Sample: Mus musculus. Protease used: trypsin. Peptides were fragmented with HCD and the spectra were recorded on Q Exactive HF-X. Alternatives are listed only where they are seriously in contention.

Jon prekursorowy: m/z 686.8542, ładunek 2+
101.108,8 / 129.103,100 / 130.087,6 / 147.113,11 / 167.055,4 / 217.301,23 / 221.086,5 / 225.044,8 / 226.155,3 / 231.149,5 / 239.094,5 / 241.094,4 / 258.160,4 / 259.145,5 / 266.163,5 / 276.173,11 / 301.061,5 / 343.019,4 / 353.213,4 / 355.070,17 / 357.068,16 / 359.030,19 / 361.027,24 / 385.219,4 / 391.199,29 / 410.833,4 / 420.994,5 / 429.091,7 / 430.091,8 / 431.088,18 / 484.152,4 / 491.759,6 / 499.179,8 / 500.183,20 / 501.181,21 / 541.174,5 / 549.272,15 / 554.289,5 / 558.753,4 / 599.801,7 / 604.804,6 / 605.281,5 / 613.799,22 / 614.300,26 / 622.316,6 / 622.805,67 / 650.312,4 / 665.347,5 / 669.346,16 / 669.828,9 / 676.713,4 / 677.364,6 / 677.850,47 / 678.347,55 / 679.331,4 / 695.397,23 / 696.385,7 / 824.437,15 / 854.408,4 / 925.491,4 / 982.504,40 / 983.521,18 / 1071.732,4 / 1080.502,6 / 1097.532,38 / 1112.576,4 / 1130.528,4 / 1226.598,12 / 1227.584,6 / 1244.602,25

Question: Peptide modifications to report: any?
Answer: No, there is none to report.

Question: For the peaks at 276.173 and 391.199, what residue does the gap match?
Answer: The match is aspartate (D): gap 115.026, residue mass 115.027.

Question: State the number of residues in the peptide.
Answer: 12 residues long.

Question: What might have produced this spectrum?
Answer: KFDGTEGPRTHK
Reliability: 0.99
Other possibilities: none close

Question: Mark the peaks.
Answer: 101.108 (a_1) | 129.103 (y_1-H2O) | 130.087 (y_1-NH3) | 147.113 (y_1) | 258.160 (b_2-H2O) | 259.145 (b_2-NH3) | 266.163 (y_2-H2O) | 276.173 (b_2) | 385.219 (y_3) | 391.199 (b_3) | 491.759 (y_9^2+) | 549.272 (b_5) | 604.804 (b_11-H2O^2+) | 605.281 (b_11-NH3^2+) | 613.799 (b_11^2+) | 614.300 (y_11-NH3^2+) | 622.805 (y_11^2+) | 677.850 (precursor-H2O^2+) | 678.347 (precursor-NH3^2+) | 695.397 (y_6) | 824.437 (y_7) | 925.491 (y_8) | 982.504 (y_9) | 1080.502 (y_10-NH3) | 1097.532 (y_10) | 1226.598 (b_11) | 1227.584 (y_11-NH3) | 1244.602 (y_11)

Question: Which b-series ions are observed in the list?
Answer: b2, b3, b5 and b11.

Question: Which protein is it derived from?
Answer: La-related protein 1 (Larp1, Q6ZQ58), residues 342 to 353.

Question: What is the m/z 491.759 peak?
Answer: m/z 491.759 is identified as y_9^2+, representing the last 9 residues (GTEGPRTHK), charge 2+.